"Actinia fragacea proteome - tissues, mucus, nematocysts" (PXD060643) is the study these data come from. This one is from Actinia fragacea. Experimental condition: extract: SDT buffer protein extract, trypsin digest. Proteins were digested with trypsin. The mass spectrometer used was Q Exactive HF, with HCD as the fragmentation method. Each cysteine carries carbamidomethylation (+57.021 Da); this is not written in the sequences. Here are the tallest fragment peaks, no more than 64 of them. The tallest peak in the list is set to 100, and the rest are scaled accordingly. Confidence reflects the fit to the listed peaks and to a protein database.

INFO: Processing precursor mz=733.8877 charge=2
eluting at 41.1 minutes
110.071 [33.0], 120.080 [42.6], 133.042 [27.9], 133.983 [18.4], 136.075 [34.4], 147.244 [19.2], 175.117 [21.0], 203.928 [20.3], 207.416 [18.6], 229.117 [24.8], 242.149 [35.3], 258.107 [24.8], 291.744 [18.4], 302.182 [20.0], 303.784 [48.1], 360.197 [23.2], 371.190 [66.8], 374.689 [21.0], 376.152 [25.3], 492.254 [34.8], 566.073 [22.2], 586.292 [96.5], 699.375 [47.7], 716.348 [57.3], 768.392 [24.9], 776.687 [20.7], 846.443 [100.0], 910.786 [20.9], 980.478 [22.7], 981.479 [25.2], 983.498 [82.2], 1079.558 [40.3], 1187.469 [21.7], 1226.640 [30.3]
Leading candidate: IQELHFLPEQGR
Estimated probability: 99%
Runners-up: n/a
Mods: none; Calculated monoisotopic mass: 1465.7678 Da; Intensity explained: 57%; Cleavages seen: 8 of 11; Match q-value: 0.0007; Source protein: Lethal(2) giant larvae protein homolog 1-like isoform X1 (LOC116296285, A0A6P8I5D4); Protein positions: 81-92; Precursor neutral mass: 1465.761 Da; Order taken from the database: I1-Q2, P8-E9, Q10-G11
Annotation:
imm H 110.071
imm F 120.080
y1 175.117
b2 242.149
QE internal 258.107
y3 360.197
b3 371.190
y8^2+ 492.254
y5 586.292
y6 699.375
b6 768.392
y7 846.443
y8 983.498
y9-NH3 1079.558